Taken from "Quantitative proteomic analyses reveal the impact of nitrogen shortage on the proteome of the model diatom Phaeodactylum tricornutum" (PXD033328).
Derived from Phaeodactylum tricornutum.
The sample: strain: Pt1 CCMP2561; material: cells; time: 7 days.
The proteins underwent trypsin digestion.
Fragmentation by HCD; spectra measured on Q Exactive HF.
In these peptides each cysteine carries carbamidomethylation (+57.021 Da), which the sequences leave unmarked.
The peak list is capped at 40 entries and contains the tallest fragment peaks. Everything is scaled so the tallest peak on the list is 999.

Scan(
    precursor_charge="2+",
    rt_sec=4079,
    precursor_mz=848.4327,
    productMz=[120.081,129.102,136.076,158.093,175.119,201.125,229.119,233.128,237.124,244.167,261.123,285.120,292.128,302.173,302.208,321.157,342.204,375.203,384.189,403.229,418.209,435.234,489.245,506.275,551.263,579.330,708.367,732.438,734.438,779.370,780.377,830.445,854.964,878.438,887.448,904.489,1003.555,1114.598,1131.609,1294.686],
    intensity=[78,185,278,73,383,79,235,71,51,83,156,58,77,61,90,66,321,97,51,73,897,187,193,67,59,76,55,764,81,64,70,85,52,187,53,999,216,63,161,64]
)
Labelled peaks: 175.119 y1 +R, 579.330 y5, 708.367 y6 +E, 904.489 y8 +PV, 1003.555 y9 +V, 1131.609 y10 +Q, 1294.686 y11 +Y, 158.093 y1-NH3, 1114.598 y10-NH3, 384.189 b5-H2O, 129.102 a2, 120.081 imm. F, 136.076 imm. Y
Interpretation: VGGSTYQVPVEVTGFR (prob. 0.90)
PTMs: none
Calculated mass: 1694.8628 Da
Precursor mass error: -7.0 ppm
Backbone bonds with an ion: 7 of 15
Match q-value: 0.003
Protein match: Small ribosomal subunit protein uS7c (rps7, A0T0K5)
Protein's organism: Phaeodactylum tricornutum
Neutral mass: 1694.851 Da
Order not shown by the fragments: V1-T5, P9-V10, V12-F15